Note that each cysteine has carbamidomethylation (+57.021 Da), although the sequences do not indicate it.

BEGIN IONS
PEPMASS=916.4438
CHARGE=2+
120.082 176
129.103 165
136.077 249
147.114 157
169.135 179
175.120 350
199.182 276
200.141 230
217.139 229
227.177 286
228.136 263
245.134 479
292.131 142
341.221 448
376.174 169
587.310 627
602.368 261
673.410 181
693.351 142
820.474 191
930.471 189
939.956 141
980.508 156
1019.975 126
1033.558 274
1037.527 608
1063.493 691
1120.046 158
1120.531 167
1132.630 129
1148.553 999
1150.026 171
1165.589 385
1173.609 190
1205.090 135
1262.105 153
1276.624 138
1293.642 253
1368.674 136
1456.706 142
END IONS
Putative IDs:
  LMMYQQGCFAGGTVLR | 99%
Mods: only the fixed ones
Molecular formula: C79H126N22O22S3
Calculated monoisotopic mass: 1830.8579 Da
Explained intensity: 48%
Bond coverage: 10 of 15
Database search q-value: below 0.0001
Measured neutral mass: 1830.873 Da
Ions assigned: 120.082: F immonium; 136.077: Y immonium; 175.120: y(1); 217.139: a(2); 245.134: b(2); 292.131: YQ internal; 376.174: b(3); 602.368: y(6); 673.410: y(7); 820.474: y(8); 980.508: y(9); 1037.527: y(10); 1148.553: y(11)-NH3; 1165.589: y(11); 1276.624: y(12)-NH3; 1293.642: y(12); 1456.706: y(13)

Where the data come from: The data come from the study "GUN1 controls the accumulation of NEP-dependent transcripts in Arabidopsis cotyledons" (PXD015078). Origin (species): Arabidopsis thaliana. Soluble protein extracts from 6-day-old seedlings grown on plates with or without the plastid translation inhibitor lincomycin were analysed by DDA proteomics to find chloroplast transit peptide fragments. Wild type and gun1 mutants were compared; the runs here are wild type (Col-0) only. The sample: strain: Col-0; genotype: wild type; material: seedlings (cotyledons); treatment: lincomycin; time: 6 days after sowing; extract: soluble protein fraction. Protease: trypsin. Mass spectrometer: Q Exactive.